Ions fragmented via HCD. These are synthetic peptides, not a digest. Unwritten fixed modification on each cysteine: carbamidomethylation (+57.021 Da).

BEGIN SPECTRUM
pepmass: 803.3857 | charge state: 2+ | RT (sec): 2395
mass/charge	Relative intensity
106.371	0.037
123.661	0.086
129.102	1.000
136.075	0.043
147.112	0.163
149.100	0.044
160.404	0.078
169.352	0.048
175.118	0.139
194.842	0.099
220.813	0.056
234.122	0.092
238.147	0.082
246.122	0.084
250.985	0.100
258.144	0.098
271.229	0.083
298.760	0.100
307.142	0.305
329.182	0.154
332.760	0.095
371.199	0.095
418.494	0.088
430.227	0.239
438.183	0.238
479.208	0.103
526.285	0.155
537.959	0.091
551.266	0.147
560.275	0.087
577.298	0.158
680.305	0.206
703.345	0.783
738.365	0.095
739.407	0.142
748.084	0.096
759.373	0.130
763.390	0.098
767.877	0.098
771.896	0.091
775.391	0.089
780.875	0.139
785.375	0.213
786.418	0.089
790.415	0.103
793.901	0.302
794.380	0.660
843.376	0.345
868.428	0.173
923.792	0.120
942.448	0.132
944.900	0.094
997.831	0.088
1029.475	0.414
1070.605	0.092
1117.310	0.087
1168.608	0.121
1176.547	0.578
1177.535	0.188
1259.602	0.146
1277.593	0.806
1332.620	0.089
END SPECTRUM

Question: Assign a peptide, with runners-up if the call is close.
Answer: AEKTFSVYEIMCK
Assignment confidence: 99%

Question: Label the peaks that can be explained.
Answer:
- y1-18, 129.102
- imm. Y, 136.075
- y1, 147.112
- internal EK, 258.144
- y2, 307.142
- b3, 329.182
- b4, 430.227
- y3, 438.183
- y4, 551.266
- b5-17, 560.275
- b5, 577.298
- y5, 680.305
- y11(2+), 703.345
- b7, 763.390
- y12(2+), 767.877
- precursor-18(2+), 794.380
- y6, 843.376
- y7, 942.448
- y8, 1029.475
- b10, 1168.608
- y9, 1176.547
- y10-18, 1259.602
- y10, 1277.593